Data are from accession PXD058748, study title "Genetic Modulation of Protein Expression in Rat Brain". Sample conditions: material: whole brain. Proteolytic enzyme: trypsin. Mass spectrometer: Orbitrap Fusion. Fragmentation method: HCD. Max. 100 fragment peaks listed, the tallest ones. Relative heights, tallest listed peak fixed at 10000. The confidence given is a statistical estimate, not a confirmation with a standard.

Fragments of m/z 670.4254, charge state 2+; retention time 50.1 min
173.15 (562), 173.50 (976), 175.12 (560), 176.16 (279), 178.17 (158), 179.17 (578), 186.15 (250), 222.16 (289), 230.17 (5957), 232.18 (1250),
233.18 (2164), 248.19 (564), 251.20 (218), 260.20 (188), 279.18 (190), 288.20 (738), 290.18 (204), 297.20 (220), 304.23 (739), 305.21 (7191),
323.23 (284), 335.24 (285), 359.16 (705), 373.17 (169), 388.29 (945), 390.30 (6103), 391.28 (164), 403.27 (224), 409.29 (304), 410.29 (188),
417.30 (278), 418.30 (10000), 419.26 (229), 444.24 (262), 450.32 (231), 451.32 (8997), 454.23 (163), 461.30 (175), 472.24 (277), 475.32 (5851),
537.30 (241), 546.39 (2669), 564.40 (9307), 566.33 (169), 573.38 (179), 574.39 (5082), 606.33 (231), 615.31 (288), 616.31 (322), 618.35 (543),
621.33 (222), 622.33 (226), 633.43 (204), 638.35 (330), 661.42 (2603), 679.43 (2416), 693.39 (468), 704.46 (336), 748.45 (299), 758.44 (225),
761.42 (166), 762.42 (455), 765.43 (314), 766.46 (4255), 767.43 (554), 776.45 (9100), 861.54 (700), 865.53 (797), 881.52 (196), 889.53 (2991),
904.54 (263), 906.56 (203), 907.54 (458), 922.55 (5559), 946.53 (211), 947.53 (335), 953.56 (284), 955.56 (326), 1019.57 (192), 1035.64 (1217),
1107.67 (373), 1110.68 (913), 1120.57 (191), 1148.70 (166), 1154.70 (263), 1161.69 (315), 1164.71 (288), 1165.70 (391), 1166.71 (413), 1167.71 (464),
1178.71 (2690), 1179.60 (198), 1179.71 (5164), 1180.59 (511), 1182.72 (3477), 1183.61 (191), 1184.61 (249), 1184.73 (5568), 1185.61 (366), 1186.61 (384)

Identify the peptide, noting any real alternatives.
[TMTpro]-IGVSDIK[TMTpro] (confidence 0.99)

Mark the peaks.
305.21 is cleaved tag, 359.16 is internal-GVSD, 390.30 is a1, 418.30 is b1, 451.32 is y1, 475.32 is b2, 546.39 is a3, 564.40 is y2, 574.39 is b3, 633.43 is a4, 661.42 is b4, 679.43 is y3, 748.45 is y4-H2O, 758.44 is b5-H2O, 766.46 is y4, 776.45 is b5, 861.54 is a6, 865.53 is y5, 889.53 is b6, 904.54 is y6-H2O, 922.55 is y6

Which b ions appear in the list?
b1, b2, b3, b4, b5 and b6.

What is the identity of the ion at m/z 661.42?
The ion b4 gives the peak at m/z 661.42; it corresponds to the first 4 residues (IGVS), charge 1+.